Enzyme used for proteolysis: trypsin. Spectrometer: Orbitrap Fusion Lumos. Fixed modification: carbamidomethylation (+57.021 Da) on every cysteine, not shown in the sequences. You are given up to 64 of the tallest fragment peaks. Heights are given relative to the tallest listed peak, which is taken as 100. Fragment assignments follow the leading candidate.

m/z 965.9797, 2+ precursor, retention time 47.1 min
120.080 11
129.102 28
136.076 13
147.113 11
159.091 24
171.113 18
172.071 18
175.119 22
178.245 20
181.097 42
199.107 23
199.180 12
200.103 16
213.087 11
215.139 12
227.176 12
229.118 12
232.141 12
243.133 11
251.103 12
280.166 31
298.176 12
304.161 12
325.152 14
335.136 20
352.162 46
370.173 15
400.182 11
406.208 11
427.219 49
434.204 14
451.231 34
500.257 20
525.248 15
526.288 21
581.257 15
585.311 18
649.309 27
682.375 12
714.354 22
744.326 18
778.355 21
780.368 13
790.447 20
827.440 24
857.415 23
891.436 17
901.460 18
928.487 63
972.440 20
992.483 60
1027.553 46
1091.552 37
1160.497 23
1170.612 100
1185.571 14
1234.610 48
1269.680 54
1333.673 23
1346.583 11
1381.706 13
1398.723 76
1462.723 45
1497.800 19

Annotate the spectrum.
175.119 = y1; 232.141 = y2; 649.309 = y6; 778.355 = y7; 891.436 = y8; 992.483 = y9; 1091.552 = y10; 1234.610 = y11; 1333.673 = y12; 1462.723 = y13; 172.071 = b2; 370.173 = b4; 585.311 = y6-CH4SO; 714.354 = y7-CH4SO; 827.440 = y8-CH4SO; 928.487 = y9-CH4SO; 1027.553 = y10-CH4SO; 1170.612 = y11-CH4SO; 1269.680 = y12-CH4SO; 1398.723 = y13-CH4SO; 1497.800 = y14-CH4SO; 352.162 = b4-H2O; 451.231 = b5-H2O; 581.257 = b6-NH3; 280.166 = int. PTV-H2O; 298.176 = int. PTV; 400.182 = int. ENGV; 427.219 = int. PTVE; 526.288 = int. PTVEV

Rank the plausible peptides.
GNPTVEVE[Methyl]VTLENGVM[Oxidation]GR (prob. 90%)

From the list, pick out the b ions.
b2 and b4.

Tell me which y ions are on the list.
y1, y2, y6, y7, y8, y9, y10, y11, y12 and y13.